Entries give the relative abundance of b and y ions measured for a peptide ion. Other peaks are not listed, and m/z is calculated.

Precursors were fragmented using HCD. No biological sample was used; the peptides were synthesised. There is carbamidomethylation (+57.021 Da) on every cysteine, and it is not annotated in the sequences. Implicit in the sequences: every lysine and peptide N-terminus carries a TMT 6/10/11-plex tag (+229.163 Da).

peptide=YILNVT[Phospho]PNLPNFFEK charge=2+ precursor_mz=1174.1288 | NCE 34
#1 {376.276, 39} (y1)
#2 {393.234, 52} (b1)
#3 {505.318, 17} (y2)
#4 {506.318, 59} (b2)
#5 {619.402, 52} (b3)
#6 {652.387, 22} (y3)
#7 {733.445, 68} (b4)
#8 {799.455, 11} (y4)
#9 {832.513, 41} (b5)
#10 {1010.551, 88} (y6)
#11 {1110.580, 18} (b7)
#12 {1123.635, 20} (y7)
#13 {1334.731, 100} (y9)
#14 {1337.707, 6} (b9)

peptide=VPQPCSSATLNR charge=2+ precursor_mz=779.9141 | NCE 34
#1 {175.119, 11} (y1)
#2 {289.162, 2} (y2)
#3 {329.239, 100} (b1)
#4 {402.246, 2} (y3)
#5 {426.291, 2} (b2)
#6 {503.243, 8} (y9++)
#7 {554.350, 17} (b3)
#8 {574.331, 2} (y5)
#9 {615.798, 6} (y11++)
#10 {661.363, 3} (y6)
#11 {748.395, 10} (y7)
#12 {908.425, 4} (y8)
#13 {985.497, 1} (b7)
#14 {1005.478, 34} (y9)
#15 {1056.535, 2} (b8)
#16 {1133.537, 2} (y10)
#17 {1157.582, 2} (b9)
#18 {1230.590, 86} (y11)
#19 {1384.709, 3} (b11)

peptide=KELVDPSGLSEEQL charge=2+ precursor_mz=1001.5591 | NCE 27
#1 {132.102, 1} (y1)
#2 {260.160, 16} (y2)
#3 {389.203, 6} (y3)
#4 {518.246, 2} (y4)
#5 {587.428, 8} (b1)
#6 {605.278, 5} (y5)
#7 {614.371, 5} (b7++)
#8 {642.882, 11} (b8++)
#9 {699.424, 25} (b9++)
#10 {716.471, 8} (b2)
#11 {718.362, 2} (y6)
#12 {742.940, 15} (b10++)
#13 {775.383, 3} (y7)
#14 {807.461, 26} (b11++)
#15 {829.555, 8} (b3)
#16 {862.415, 1} (y8)
#17 {871.982, 47} (b12++)
#18 {928.623, 20} (b4)
#19 {936.012, 42} (b13++)
#20 {959.468, 58} (y9)
#21 {1043.650, 100} (b5)
#22 {1074.495, 4} (y10)
#23 {1227.735, 4} (b7)
#24 {1284.756, 3} (b8)
#25 {1397.840, 5} (b9)
#26 {1484.872, 1} (b10)
#27 {1613.915, 1} (b11)

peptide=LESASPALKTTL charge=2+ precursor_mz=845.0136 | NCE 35
#1 {343.254, 72} (b1)
#2 {472.297, 95} (b2)
#3 {559.329, 54} (b3)
#4 {630.366, 62} (b4)
#5 {678.419, 77} (b9++)
#6 {691.455, 60} (y4)
#7 {717.398, 100} (b5)
#8 {728.942, 44} (b10++)
#9 {779.466, 37} (b11++)
#10 {804.539, 19} (y5)
#11 {885.488, 38} (b7)
#12 {972.629, 83} (y7)
#13 {998.572, 17} (b8)
#14 {1059.661, 39} (y8)
#15 {1130.698, 20} (y9)
#16 {1217.730, 27} (y10)
#17 {1346.773, 26} (y11)

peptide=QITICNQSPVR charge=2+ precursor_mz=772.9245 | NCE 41
#1 {175.119, 100} (y1)
#2 {358.229, 94} (b1)
#3 {371.240, 17} (y3)
#4 {458.272, 12} (y4)
#5 {471.313, 33} (b2)
#6 {487.248, 6} (y8++)
#7 {572.361, 49} (b3)
#8 {586.331, 6} (y5)
#9 {685.445, 25} (b4)
#10 {700.374, 10} (y6)
#11 {845.475, 12} (b5)
#12 {860.404, 10} (y7)
#13 {959.518, 11} (b6)
#14 {973.488, 14} (y8)
#15 {1074.536, 19} (y9)
#16 {1187.620, 17} (y10)

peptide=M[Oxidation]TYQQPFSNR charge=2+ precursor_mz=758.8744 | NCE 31
#1 {175.119, 29} (y1)
#2 {289.162, 6} (y2)
#3 {376.194, 8} (y3)
#4 {377.206, 15} (b1)
#5 {478.253, 6} (b2)
#6 {620.315, 53} (y5)
#7 {641.317, 9} (b3)
#8 {748.374, 20} (y6)
#9 {769.375, 18} (b4)
#10 {876.432, 26} (y7)
#11 {897.434, 34} (b5)
#12 {1039.496, 100} (y8)
#13 {1140.543, 61} (y9)
#14 {1141.555, 16} (b7)
#15 {1342.630, 4} (b9)

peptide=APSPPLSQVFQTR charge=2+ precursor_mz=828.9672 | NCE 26
#1 {301.207, 100} (b1)
#2 {485.292, 25} (b3)
#3 {586.825, 38} (y10++)
#4 {678.867, 12} (y12++)
#5 {1172.642, 25} (y10)
#6 {1356.727, 100} (y12)

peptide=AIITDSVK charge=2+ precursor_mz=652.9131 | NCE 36
#1 {301.207, 100} (b1)
#2 {376.276, 64} (y1)
#3 {414.291, 97} (b2)
#4 {475.344, 14} (y2)
#5 {527.375, 48} (b3)
#6 {562.376, 90} (y3)
#7 {628.423, 14} (b4)
#8 {677.403, 18} (y4)
#9 {743.450, 52} (b5)
#10 {778.451, 42} (y5)
#11 {830.482, 15} (b6)
#12 {891.535, 32} (y6)
#13 {929.551, 9} (b7)
#14 {1004.619, 21} (y7)

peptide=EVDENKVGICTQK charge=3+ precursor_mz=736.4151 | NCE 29
#1 {359.213, 26} (b1)
#2 {376.276, 31} (y1)
#3 {458.281, 12} (b2)
#4 {504.334, 13} (y2)
#5 {573.308, 73} (b3)
#6 {587.329, 52} (b6++)
#7 {605.382, 19} (y3)
#8 {636.864, 100} (b7++)
#9 {665.374, 32} (b8++)
#10 {696.426, 14} (y8++)
#11 {702.351, 17} (b4)
#12 {721.916, 62} (b9++)
#13 {753.447, 37} (y9++)
#14 {765.413, 45} (y4)
#15 {801.932, 22} (b10++)
#16 {816.394, 8} (b5)
#17 {817.969, 85} (y10++)
#18 {852.456, 9} (b11++)
#19 {875.482, 19} (y11++)
#20 {878.497, 9} (y5)
#21 {925.016, 20} (y12++)
#22 {935.518, 48} (y6)
#23 {1034.587, 11} (y7)
#24 {1272.720, 4} (b7)

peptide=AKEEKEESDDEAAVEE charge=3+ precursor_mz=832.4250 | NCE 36
#1 {148.060, 21} (y1)
#2 {277.103, 18} (y2)
#3 {301.207, 3} (b1)
#4 {376.171, 5} (y3)
#5 {394.258, 8} (b3++)
#6 {458.779, 8} (b4++)
#7 {637.408, 5} (b5++)
#8 {701.929, 10} (b6++)
#9 {766.450, 13} (b7++)
#10 {787.508, 3} (b3)
#11 {809.966, 3} (b8++)
#12 {867.480, 31} (b9++)
#13 {924.993, 62} (b10++)
#14 {989.515, 59} (b11++)
#15 {1025.033, 92} (b12++)
#16 {1060.552, 100} (b13++)
#17 {1110.086, 13} (b14++)